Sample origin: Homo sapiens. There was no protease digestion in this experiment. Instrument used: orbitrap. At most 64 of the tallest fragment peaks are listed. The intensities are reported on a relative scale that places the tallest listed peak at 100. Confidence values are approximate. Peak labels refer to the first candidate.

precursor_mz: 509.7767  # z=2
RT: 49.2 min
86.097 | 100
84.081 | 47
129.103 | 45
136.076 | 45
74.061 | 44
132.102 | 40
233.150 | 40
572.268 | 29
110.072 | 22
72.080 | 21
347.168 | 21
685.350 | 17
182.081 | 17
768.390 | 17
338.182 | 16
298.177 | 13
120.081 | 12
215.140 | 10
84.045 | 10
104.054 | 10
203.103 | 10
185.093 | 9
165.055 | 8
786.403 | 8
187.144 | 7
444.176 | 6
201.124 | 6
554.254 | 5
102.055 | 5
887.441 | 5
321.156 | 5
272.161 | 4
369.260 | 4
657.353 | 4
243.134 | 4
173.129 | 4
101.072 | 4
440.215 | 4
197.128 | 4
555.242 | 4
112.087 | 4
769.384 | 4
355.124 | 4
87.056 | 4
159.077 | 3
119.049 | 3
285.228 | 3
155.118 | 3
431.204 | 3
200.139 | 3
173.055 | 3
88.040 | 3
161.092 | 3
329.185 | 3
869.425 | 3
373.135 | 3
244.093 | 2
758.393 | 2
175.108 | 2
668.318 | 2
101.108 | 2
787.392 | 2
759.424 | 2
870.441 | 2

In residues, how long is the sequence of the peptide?
A total of 9 residues.

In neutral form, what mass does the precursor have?
The calculation (m/z − 1.00728) × 2 returns 1017.539 Da.

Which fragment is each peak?
74.061 immonium T; 84.045 immonium E-H2O; 84.081 immonium K-NH3; 86.097 immonium L/I; 88.040 immonium D; 101.072 immonium Q; 101.108 a1+; 102.055 immonium E; 132.102 y1+; 200.139 b2+; 215.140 y2-H2O+; 233.150 y2+; 329.185 b3+; 355.124 internal EQD-H2O; 373.135 internal EQD; 440.215 b4-NH3+; 444.176 internal AEQD; 554.254 b5-H2O+; 555.242 b5-NH3+; 572.268 b5+; 657.353 a6+; 668.318 b6-NH3+; 685.350 b6+; 768.390 b7-H2O+; 769.384 b7-NH3+; 786.403 b7+; 869.425 b8-H2O+; 887.441 b8+

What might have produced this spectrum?
KAEQDITTL, 99%

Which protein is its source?
Leucine-rich repeat flightless-interacting protein 2 (LRRFIP2, Q9Y608), residues 639 to 647.

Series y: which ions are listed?
y1 and y2.

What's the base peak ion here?
The peak at m/z 86.097 comes from immonium L/I, that is, the immonium ion of leucine or isoleucine.